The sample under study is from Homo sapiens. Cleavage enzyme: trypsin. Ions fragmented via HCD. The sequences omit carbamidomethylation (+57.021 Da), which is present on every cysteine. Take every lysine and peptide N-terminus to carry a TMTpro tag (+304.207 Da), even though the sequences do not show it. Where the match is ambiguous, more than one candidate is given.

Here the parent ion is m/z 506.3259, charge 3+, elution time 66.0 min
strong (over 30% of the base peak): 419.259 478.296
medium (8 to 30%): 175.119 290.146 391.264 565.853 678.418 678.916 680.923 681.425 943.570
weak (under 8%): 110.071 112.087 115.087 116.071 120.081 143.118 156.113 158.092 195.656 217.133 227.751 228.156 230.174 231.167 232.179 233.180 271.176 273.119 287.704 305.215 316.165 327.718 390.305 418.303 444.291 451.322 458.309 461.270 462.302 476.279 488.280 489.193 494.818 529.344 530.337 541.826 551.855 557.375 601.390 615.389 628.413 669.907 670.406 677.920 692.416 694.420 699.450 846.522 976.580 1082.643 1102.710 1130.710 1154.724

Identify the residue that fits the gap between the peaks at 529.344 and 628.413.
Difference 99.069, in line with valine (V) (residue mass 99.068).

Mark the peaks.
112.087 = imm. R-NH3; 120.081 = imm. F; 158.092 = y1-NH3; 175.119 = y1; 271.176 = y2-NH3; 287.704 = b2²⁺; 305.215 = cleaved tag; 316.165 = PFA internal; 327.718 = b3-NH3²⁺; 390.305 = a1; 418.303 = b1; 458.309 = y4; 494.818 = b6²⁺; 529.344 = y5; 530.337 = b7²⁺; 541.826 = y10-NH3²⁺; 557.375 = b2-NH3; 565.853 = b8²⁺; 615.389 = b9²⁺; 628.413 = y6; 699.450 = y7; 846.522 = y8; 943.570 = y9; 1082.643 = y10-NH3; 1102.710 = a8; 1130.710 = b8

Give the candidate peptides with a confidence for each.
IRPFAVAAVLR
Conf.: near certain, 99%

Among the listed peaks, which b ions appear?
b1, b2, b6, b7, b8 and b9.

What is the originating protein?
Phenylalanine--tRNA ligase beta subunit (FARSB, Q9NSD9), residues 117 to 127.

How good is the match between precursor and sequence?
Taking 506.3264 as the calculated m/z, the error equals -1.0 ppm.